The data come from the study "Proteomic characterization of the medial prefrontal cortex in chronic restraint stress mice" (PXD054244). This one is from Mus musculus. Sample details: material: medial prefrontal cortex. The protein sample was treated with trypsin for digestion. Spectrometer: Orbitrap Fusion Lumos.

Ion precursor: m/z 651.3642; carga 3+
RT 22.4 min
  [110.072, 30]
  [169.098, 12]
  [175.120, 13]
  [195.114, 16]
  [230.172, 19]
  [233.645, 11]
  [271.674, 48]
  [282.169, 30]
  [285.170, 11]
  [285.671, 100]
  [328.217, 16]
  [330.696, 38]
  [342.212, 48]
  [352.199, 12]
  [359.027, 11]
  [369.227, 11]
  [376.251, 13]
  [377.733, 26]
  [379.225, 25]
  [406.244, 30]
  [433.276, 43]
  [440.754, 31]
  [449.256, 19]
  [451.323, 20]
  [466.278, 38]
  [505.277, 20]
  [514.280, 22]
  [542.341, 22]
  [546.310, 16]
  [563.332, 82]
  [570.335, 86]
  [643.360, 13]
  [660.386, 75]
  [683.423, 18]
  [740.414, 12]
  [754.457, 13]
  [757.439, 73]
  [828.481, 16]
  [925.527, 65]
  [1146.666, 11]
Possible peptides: {"[TMTpro]-AGHLAGSEPAPPPPPPR": "very high"}
Precursor error: +5.5 ppm
Share of listed intensity explained: 89%
Cleavages seen: 14 of 16
Source protein: Catenin delta-2 (Ctnnd2, O35927)
Protein's organism: Mus musculus
What each peak is: 110.072 = Imm-H, 169.098 = int(PA), 175.120 = y1, 195.114 = int(PP), 233.645 = y4++, 282.169 = y5++, 285.671 = b3++, 330.696 = y6++, 342.212 = b4++, 352.199 = y3-NH3, 369.227 = y3, 376.251 = b1, 377.733 = b5++, 379.225 = y7++, 406.244 = b6++, 433.276 = b2, 440.754 = b7-H2O++, 449.256 = y4-NH3, 466.278 = y4, 505.277 = b8-H2O++, 514.280 = b8++, 542.341 = a3, 546.310 = y5-NH3, 563.332 = y5, 570.335 = b3, 643.360 = y6-NH3, 660.386 = y6, 683.423 = b4, 740.414 = y7-NH3, 754.457 = b5, 757.439 = y7, 828.481 = y8, 925.527 = y9